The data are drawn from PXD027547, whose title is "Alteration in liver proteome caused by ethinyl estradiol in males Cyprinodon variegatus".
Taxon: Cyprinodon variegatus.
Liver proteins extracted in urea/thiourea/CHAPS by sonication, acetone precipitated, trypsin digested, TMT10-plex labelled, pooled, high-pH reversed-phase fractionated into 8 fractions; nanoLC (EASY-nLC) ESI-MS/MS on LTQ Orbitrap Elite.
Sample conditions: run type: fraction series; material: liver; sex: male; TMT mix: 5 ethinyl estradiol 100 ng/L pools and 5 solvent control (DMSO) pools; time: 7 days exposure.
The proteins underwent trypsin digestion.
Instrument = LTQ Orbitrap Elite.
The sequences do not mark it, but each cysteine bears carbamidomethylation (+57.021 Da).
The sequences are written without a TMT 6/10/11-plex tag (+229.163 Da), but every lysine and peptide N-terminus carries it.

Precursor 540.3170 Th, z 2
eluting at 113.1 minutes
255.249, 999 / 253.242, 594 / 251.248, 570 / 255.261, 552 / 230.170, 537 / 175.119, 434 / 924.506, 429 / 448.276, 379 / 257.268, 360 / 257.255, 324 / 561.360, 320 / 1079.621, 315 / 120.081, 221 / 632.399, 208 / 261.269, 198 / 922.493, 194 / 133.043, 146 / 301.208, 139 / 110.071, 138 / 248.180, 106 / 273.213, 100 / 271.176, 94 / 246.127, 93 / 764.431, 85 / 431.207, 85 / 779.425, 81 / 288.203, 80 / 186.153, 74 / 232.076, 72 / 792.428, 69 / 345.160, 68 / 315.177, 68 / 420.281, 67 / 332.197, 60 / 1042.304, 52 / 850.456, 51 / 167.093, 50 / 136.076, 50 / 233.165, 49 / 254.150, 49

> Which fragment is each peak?
120.081 F immonium, 133.043 C(cam) immonium, 175.119 y1, 230.170 whole tag, 271.176 y2-NH3, 273.213 a1, 288.203 y2, 301.208 b1, 332.197 FLA internal, 345.160 LAC internal, 420.281 a2, 431.207 y3-NH3, 448.276 b2, 561.360 b3, 632.399 b4, 764.431 a5, 779.425 y6, 792.428 b5, 1079.621 parent

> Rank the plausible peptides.
AFLACLR
ID confidence: near certain

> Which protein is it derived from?
Family with sequence similarity 120 member C (A0A3Q2CRZ1), residues 669 to 675.

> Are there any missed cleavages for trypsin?
No, none.

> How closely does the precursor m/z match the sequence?
Error in ppm: +3.2 (calculated m/z 540.3153).

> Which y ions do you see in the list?
y1, y2 and y6.